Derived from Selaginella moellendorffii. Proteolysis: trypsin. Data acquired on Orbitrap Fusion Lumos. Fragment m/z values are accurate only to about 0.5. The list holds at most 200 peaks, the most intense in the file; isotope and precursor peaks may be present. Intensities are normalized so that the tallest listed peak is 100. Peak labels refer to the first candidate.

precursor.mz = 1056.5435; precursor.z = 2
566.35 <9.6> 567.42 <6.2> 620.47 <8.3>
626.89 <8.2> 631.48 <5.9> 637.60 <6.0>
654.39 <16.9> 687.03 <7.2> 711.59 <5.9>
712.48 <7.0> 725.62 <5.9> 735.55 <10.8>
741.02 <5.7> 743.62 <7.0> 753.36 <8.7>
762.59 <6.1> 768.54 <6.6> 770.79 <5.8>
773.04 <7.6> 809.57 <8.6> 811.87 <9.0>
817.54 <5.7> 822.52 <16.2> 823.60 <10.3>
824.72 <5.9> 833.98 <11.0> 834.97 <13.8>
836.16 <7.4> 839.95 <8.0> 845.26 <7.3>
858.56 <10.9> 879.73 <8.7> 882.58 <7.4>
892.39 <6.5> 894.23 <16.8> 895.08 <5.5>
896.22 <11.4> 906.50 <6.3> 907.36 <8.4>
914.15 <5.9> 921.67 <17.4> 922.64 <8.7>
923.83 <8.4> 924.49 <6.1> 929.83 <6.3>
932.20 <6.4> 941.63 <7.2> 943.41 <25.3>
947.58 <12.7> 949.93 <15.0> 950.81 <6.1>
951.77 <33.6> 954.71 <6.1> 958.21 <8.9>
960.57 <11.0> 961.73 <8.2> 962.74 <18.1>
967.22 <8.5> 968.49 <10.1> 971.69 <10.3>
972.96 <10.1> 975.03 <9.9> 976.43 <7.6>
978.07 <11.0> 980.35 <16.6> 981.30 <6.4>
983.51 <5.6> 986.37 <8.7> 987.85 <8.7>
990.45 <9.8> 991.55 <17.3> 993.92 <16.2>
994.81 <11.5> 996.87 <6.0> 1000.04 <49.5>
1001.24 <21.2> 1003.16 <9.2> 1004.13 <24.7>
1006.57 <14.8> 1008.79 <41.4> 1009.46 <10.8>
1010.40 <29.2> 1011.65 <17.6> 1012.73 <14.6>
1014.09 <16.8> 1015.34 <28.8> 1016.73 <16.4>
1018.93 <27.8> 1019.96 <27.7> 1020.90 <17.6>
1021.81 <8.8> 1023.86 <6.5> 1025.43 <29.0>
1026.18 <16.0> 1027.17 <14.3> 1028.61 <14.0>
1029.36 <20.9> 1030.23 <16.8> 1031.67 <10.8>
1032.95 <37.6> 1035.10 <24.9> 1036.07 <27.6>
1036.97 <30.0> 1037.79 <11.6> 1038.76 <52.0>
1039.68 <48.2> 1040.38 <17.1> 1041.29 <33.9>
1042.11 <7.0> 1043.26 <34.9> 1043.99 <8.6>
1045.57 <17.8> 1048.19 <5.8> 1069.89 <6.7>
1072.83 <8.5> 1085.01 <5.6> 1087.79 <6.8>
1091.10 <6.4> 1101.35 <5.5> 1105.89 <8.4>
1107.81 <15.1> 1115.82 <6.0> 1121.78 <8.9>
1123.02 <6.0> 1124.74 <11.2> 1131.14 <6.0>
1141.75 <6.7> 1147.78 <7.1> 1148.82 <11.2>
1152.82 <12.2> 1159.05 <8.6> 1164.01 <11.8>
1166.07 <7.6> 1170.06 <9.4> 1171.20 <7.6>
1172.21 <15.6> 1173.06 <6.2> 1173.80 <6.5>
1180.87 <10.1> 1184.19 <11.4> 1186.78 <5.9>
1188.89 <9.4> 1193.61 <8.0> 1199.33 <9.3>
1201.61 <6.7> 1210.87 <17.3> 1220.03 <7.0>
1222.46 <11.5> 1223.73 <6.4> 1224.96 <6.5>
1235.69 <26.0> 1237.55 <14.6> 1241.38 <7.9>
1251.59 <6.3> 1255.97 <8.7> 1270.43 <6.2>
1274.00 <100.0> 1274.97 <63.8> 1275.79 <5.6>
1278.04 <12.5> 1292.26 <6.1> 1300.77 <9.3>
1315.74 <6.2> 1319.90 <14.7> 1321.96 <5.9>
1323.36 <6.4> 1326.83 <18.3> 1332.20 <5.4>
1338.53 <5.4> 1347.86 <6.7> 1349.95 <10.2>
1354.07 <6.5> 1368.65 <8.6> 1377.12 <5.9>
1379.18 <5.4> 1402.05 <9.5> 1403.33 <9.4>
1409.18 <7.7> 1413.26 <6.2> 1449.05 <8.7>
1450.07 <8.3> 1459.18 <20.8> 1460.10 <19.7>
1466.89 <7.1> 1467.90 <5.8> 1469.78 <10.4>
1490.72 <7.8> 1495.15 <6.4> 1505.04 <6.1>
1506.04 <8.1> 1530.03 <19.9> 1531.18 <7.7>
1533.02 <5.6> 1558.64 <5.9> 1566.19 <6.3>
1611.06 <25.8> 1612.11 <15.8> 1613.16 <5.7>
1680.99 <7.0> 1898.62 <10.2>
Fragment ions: 735.55 [y9], 1274.00 [y15], 858.56 [y19^2+], 654.39 [b6], 566.35 [b5-NH3], 990.45 [b10-NH3], 822.52 [y10 or b8-NH3], 1274.97 [y15 isotope]
Rank 1: NPNAWAGKPAAIVSAGGGFGGGR [90%]
Mods: none; Formula: C93H142N30O27; Explained intensity: 9%; Bonds covered: 4 of 22; Observed mass: 2111.072 Da; Order not fixed by the main ion series: N1-A4, W5-A6, G7-K8, P9-S14, A15-R23